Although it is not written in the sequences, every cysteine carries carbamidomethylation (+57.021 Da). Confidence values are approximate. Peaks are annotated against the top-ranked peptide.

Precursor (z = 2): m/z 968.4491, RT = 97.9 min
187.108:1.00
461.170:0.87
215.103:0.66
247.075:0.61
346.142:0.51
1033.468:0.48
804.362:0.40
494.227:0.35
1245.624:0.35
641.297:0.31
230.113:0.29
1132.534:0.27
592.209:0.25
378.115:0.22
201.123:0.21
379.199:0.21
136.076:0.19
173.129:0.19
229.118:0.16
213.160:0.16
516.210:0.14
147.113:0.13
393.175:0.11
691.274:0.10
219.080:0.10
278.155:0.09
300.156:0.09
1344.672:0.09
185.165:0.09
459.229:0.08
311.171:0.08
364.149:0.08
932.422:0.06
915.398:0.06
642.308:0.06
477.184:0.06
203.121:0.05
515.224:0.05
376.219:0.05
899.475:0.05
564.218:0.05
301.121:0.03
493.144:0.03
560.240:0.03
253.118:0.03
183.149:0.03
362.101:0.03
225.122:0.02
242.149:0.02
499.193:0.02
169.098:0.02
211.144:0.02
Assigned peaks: 147.113 = y1, 278.155 = y2, 379.199 = y3, 494.227 = y4, 641.297 = y5, 932.422 = y7, 1033.468 = y8, 1245.624 = y10, 1344.672 = y11, 215.103 = b2, 346.142 = b3, 461.170 = b4, 592.209 = b5, 691.274 = b6, 804.362 = b7, 1132.534 = b10, 915.398 = y7-NH3, 187.108 = a2, 564.218 = a5, 173.129 = internal VT-CO, 185.165 = internal VL-CO, 201.123 = internal VT, 213.160 = internal VL, 219.080 = internal MD-CO, 230.113 = internal TQ, 247.075 = internal MD, 364.149 = internal FDT, 378.115 = internal MDM, 393.175 = internal TQY, 459.229 = internal DMVL, 477.184 = internal VMDM, 136.076 = imm. Y
Possible peptides:
1. DVMDMVLVTQYFDTMK 0.99
Molecular formula: C85H134N18O27S3
Precursor mass error: +0.4 ppm
Bonds covered: 14 of 15
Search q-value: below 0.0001
Precursor neutral mass: 1934.884 Da
Order not shown by the fragments: D1-V2

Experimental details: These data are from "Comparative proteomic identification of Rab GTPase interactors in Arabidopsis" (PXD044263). The material is from Arabidopsis thaliana. Sample conditions: strain: Col-0; material: roots; treatment: naphthyl acetic acid; dose: 5 µM; time: 3 days after treatment (17 days growth); medium: 0.3x Murashige and Skoog, 1% sucrose, liquid; extract: anti-GFP co-immunoprecipitation of crosslinked microsomes. Proteolysis: trypsin. The instrument in this experiment was Q Exactive.